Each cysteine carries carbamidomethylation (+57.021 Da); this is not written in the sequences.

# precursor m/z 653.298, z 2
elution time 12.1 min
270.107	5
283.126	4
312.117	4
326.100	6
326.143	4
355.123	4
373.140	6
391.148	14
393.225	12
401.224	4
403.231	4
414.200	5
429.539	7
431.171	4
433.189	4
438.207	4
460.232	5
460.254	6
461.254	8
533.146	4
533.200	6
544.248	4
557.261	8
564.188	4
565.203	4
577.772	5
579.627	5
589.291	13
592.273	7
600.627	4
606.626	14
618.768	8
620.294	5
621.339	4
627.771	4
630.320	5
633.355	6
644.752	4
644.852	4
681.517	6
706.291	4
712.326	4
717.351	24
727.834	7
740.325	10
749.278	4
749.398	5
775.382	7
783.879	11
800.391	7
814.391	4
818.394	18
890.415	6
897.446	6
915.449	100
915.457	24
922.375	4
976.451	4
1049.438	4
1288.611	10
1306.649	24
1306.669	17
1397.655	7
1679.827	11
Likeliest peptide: SSTDPTQEGEVR, very high, 99%
Intensity explained: 37%
Cleavages seen: 6 of 11
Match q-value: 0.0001
Protein match: Galectin-3-binding protein A-like (LOC115171818, A0A674DV36)
Neutral mass: 1304.581 Da
Residues the ladder does not order: S1-D4, E10-R12
Fragment annotation: 373.140 -> b4-H2O; 391.148 -> b4; 403.231 -> y3; 460.254 -> y4; 557.261 -> y10-H2O²⁺; 589.291 -> y5; 717.351 -> y6; 800.391 -> y7-H2O; 818.394 -> y7; 897.446 -> y8-H2O; 915.449 -> y8

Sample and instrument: Protease used: trypsin. The data come from timsTOF Pro.